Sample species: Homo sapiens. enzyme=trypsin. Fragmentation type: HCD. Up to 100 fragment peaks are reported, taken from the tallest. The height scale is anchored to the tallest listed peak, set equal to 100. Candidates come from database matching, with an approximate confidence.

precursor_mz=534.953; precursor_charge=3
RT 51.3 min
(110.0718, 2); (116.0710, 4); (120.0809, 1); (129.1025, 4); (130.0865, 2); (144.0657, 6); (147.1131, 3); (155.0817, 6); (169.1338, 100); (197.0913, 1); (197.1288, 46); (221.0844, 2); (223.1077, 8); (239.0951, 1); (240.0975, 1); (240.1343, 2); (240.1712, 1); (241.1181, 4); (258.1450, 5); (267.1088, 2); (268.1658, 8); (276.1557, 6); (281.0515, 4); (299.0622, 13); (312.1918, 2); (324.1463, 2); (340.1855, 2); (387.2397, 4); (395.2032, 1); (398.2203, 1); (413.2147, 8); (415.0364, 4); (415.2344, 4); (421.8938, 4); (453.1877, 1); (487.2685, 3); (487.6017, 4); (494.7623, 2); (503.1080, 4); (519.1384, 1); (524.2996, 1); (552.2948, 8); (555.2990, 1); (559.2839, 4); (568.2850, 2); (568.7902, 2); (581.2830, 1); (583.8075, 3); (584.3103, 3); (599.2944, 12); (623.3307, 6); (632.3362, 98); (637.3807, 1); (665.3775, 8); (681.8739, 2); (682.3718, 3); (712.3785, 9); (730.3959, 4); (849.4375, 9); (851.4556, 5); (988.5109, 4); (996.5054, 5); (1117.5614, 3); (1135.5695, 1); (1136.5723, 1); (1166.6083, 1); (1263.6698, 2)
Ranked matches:
#1 [Acetyl]-TPVPGLFHLWHEK	very strong
Modified residues: acetylation on the N-terminus
Elemental formula: C78H111N19O18
Theoretical neutral mass: 1601.8354 Da
Protein match: Chondroitin sulfate N-acetylgalactosaminyltransferase 2 (CSGALNACT2, Q8N6G5)
Location: 476-488
Precursor neutral mass: 1601.837 Da
Assigned peaks: imm H at 110.0718 | a1 at 116.0710 | imm F at 120.0809 | y1-H2O at 129.1025 | y1-NH3 at 130.0865 | b1 at 144.0657 | y1 at 147.1131 | int(PG) at 155.0817 | int(PV-CO) at 169.1338 | int(PV) at 197.1288 | b2-H2O at 223.1077 | b2 at 241.1181 | y2-H2O at 258.1450 | int(HE) at 267.1088 | int(PGL) at 268.1658 | y2 at 276.1557 | a3 at 312.1918 | int(WH) at 324.1463 | b3 at 340.1855 | y3-H2O at 395.2032 | int(LFH) at 398.2203 | y3 at 413.2147 | int(PGLF) at 415.2344 | y10 3+ at 421.8938 | int(WHE) at 453.1877 | y12 3+ at 487.2685 | y12 3+ M+1 at 487.6017 | int(PGLFH) at 552.2948 | y8 2+ at 555.2990 | y4-H2O at 581.2830 | y9 2+ at 583.8075 | y9 2+ M+1 at 584.3103 | y4 at 599.2944 | y10-H2O 2+ at 623.3307 | y10 2+ at 632.3362 | int(PGLFHL) at 665.3775 | y11 2+ at 681.8739 | y11 2+ M+1 at 682.3718 | y5 at 712.3785 | y12 2+ at 730.3959 | y6 at 849.4375 | y7 at 996.5054 | y9 at 1166.6083 | y10 at 1263.6698